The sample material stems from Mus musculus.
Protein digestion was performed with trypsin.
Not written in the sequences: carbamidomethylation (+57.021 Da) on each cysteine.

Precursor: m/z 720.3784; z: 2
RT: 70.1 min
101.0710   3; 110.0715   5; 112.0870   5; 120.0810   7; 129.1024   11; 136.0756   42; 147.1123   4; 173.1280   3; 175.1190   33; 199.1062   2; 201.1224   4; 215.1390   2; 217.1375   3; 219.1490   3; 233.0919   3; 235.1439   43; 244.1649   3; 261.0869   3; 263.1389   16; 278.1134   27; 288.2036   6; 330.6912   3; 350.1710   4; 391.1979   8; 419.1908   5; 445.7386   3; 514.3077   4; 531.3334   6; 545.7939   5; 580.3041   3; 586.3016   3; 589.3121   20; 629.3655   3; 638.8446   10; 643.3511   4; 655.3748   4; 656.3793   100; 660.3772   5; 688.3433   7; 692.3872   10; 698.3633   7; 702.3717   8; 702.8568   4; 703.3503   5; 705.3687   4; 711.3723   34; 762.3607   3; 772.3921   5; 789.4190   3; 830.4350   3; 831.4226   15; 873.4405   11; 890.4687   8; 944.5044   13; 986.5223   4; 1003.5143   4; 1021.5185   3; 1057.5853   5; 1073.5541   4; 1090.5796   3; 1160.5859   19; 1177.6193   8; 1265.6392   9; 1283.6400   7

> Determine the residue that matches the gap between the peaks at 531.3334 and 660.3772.
The peaks are 129.0438 apart, matching glutamate (E) with residue mass 129.0426.

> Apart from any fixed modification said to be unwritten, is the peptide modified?
Nope.

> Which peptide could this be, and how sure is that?
1. YVSSLTEEISRR | 99%

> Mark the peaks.
235.1439 a2; 136.0756 immonium Y; 711.3723 precursor-H2O²⁺; 175.1190 y1; 589.3121 y10²⁺; 1160.5859 y10-NH3; 263.1389 b2; 873.4405 y7-NH3; 638.8446 y11²⁺; 1265.6392 b11; 1177.6193 y10; 890.4687 y7; 531.3334 y4; 772.3921 y6-NH3; 112.0870 immonium R-NH3; 545.7939 y9²⁺; 660.3772 y5; 419.1908 b4-H2O; 1073.5541 y9-NH3; 350.1710 b3; 986.5223 y8-NH3; 201.1224 int. SL; 514.3077 y4-NH3; 643.3511 y5-NH3; 789.4190 y6; 445.7386 y7²⁺; 1090.5796 y9; 762.3607 b7-H2O; 173.1280 int. SL-CO; 580.3041 y10-H2O²⁺; 215.1390 int. LT

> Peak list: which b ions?
b2, b3 and b11.